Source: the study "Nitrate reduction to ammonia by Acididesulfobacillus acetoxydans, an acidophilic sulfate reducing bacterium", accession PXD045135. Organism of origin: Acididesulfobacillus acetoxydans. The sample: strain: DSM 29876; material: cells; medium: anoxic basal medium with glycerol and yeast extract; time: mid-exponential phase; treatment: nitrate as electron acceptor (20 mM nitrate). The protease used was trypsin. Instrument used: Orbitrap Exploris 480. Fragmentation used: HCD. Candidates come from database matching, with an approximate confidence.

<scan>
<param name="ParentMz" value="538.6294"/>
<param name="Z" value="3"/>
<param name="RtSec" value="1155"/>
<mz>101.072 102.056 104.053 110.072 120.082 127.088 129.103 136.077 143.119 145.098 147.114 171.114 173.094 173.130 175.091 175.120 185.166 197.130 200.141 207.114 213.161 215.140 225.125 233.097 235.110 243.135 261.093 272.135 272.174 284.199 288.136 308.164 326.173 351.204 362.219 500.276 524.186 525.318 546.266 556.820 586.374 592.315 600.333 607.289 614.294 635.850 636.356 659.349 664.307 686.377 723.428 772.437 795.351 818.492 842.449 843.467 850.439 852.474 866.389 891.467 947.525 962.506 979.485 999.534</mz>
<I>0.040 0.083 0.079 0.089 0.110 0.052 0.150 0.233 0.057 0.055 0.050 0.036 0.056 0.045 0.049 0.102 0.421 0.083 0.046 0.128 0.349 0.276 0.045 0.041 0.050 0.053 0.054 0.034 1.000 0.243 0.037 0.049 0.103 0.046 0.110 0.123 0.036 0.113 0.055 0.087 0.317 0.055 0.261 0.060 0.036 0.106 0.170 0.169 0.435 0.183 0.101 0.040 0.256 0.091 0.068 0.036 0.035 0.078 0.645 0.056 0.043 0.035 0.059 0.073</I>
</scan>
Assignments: 102.06 (a1), 110.07 (imm(H)), 120.08 (imm(F)), 175.12 (y1), 215.14 (a2), 225.13 (b2-H2O), 243.14 (b2), 326.17 (b3-H2O), 362.22 (y6++), 500.28 (y8++), 556.82 (y9++), 586.37 (y5), 600.33 (y10++), 635.85 (y11++), 686.38 (y12++), 723.43 (y6), 852.47 (y7), 999.53 (y8)
Best candidate: ELTASLFEHPVSKR, probability 0.99
Mods: none; Elemental formula: C72H116N20O22; Precursor mass error: +5.6 ppm; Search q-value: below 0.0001; Protein: Cytochrome b6 (DEACI_0719, A0A8S0X3G3); Species: Acididesulfobacillus acetoxydans